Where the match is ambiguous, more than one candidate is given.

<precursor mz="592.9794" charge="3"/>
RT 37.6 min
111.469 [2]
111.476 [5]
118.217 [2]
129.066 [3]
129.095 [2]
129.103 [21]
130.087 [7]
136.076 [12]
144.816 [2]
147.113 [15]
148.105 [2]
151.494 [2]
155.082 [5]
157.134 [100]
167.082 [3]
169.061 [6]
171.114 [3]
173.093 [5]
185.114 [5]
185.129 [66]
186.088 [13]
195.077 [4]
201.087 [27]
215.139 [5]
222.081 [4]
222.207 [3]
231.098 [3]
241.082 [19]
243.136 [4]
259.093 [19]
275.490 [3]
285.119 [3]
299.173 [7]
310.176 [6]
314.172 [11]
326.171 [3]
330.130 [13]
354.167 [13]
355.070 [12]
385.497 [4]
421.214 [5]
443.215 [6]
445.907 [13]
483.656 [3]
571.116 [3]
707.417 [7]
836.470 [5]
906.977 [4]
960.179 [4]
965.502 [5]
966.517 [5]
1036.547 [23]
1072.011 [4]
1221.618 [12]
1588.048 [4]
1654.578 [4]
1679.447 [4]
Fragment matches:
129.103  y1-H2O
130.087  y1-NH3
136.076  imm Y
147.113  y1
157.134  a2
171.114  internal-LG
173.093  internal-AE-CO
185.129  b2
186.088  internal-GQ
201.087  internal-AE
215.139  internal-EL-CO
231.098  internal-EE-CO
241.082  internal-EE-H2O
243.136  internal-EL
259.093  internal-EE
299.173  internal-LGQ
310.176  y2
314.172  b3
330.130  internal-AEE
421.214  y3-NH3
443.215  b4
707.417  y5
836.470  y6
965.502  y7
1036.547  y8
1221.618  y10
Sequences that fit:
1. LAEELGQAEELRQYK | 90%
Mods: none | Formula: C77H125N21O27 | Calculated monoisotopic mass: 1775.9054 Da | Precursor error: +6.2 ppm | Share of listed intensity explained: 76% | Cleavages seen: 10 of 14 | Source protein: NBPF family member NBPF3 (NBPF3, Q9H094) | Residues: 138-152 | Organism: Homo sapiens

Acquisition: Sample origin: Homo sapiens. enzyme=trypsin. The experiment used HCD for fragmentation.